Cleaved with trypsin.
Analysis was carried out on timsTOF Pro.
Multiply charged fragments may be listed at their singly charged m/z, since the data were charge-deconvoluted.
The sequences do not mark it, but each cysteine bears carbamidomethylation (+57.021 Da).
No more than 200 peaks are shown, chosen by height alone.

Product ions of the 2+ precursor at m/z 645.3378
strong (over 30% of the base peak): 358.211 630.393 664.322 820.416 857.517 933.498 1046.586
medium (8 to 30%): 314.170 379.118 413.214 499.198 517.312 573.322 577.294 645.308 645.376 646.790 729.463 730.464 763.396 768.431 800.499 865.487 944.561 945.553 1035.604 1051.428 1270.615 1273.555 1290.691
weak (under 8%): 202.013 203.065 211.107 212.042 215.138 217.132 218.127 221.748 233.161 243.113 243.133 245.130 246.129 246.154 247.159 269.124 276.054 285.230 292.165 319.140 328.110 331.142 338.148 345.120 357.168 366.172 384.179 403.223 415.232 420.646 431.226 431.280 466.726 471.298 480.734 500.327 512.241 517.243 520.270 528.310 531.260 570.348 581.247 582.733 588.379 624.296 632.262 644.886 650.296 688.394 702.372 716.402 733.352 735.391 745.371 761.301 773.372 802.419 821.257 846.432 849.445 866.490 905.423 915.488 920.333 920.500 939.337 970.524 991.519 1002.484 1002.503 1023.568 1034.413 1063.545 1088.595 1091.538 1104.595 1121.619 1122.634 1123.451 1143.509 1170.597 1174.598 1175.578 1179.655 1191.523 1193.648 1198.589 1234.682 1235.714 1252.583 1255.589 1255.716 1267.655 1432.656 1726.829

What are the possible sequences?
1. EDTSGAVLSLAAR	0.99

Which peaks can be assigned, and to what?
mz,ion
246.154,y2
328.110,b3-H2O
517.312,y5
630.393,y6
729.463,y7
745.371,a8
773.372,b8
800.499,y8
857.517,y9
944.561,y10

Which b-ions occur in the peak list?
b8.

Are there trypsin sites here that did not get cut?
It has none.